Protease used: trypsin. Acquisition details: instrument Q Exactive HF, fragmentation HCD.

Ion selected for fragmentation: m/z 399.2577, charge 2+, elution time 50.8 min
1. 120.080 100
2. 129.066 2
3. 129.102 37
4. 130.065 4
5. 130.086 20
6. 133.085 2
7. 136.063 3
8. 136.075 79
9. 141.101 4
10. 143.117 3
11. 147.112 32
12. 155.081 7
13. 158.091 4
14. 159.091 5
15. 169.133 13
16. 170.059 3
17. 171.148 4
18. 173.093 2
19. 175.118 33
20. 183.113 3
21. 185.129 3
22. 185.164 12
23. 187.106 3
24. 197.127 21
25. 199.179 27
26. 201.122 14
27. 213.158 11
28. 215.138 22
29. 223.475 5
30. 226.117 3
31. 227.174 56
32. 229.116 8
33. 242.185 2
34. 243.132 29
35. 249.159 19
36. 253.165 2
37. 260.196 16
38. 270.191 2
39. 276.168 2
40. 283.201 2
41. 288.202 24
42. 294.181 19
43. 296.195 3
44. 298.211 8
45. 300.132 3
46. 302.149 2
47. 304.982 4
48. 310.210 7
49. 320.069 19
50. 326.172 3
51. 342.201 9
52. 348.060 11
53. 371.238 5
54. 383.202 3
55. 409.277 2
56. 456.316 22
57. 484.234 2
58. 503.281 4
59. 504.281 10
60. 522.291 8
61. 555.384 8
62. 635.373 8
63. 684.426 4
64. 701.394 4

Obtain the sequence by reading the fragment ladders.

Precursor at m/z 399.2577 and 2+, hence neutral mass 796.501 Da.

y ions in order from the C-terminus, measured from water plus a proton (19.018):
y1 147.112: +128.094 = K
y2 260.196: +113.084 = L/I
y4 456.316: +196.120 = a gap that may be P + V (this step gives no order)
y5 555.384: +99.068 = V
y6 684.426: +129.042 = E
What remains between the final y ion and the whole peptide (MH+)? 113.08 = L/I

b series, reading in from the N-terminus, initial value a proton (1.007):
b2 243.132: +242.125 = a gap that may be E + L/I, or K + N (this step gives no order)
b3 342.201: +99.069 = V

The steps fix LEV[196.120 Da]LK, where a mass stands for residues that they leave open. Leu and Ile weigh the same, so both are written L.

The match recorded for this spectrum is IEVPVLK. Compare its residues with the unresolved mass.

Gap 196.120 -> PV (196.121)
Whole peptide: calculated 796.506 Da, measured 796.501.

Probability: 95%
Identified fragments: 129.102 (y1-H2O) | 130.086 (y1-NH3) | 147.112 (y1) | 215.138 (a2) | 242.185 (y2-H2O) | 243.132 (b2) | 260.196 (y2) | 296.195 (VPV internal) | 310.210 (PVL internal) | 326.172 (EVP internal) | 342.201 (b3) | 409.277 (VPVL internal) | 456.316 (y4) | 555.384 (y5) | 684.426 (y6)